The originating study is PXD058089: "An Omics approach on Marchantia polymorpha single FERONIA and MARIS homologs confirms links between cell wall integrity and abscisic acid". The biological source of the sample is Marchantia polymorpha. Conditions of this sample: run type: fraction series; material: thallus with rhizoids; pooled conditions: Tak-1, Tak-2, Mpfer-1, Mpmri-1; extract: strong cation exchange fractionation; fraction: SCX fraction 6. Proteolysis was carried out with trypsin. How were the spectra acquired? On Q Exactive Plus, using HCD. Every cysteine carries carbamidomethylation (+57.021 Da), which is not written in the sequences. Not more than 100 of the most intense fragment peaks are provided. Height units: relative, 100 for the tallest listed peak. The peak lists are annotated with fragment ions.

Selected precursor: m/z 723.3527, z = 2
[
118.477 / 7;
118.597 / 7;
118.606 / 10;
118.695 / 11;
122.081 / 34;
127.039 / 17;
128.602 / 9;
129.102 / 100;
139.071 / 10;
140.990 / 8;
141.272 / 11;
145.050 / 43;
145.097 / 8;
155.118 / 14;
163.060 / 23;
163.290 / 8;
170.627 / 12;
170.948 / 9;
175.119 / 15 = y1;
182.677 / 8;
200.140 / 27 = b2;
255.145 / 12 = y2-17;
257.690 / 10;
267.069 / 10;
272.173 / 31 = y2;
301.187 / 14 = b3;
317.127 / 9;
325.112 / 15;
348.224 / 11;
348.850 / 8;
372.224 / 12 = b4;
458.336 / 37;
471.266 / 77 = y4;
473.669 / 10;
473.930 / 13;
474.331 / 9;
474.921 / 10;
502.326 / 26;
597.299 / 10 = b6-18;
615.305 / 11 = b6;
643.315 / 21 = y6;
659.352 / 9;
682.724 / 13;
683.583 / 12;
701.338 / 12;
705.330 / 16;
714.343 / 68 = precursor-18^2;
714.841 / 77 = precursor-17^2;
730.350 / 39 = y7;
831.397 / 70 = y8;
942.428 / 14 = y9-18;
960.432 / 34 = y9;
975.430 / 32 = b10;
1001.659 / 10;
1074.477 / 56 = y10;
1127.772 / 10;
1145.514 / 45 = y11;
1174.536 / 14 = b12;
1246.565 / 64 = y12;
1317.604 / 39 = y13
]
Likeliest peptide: KATANETSGDAQPR, almost certain, 99%
Mods: none | Chemical formula: C57H96N20O24 | Monoisotopic mass: 1444.6906 Da | Bonds covered: 11 of 13 | Neutral mass: 1444.691 Da | Stretches of unproven order: G9-D10, A11-Q12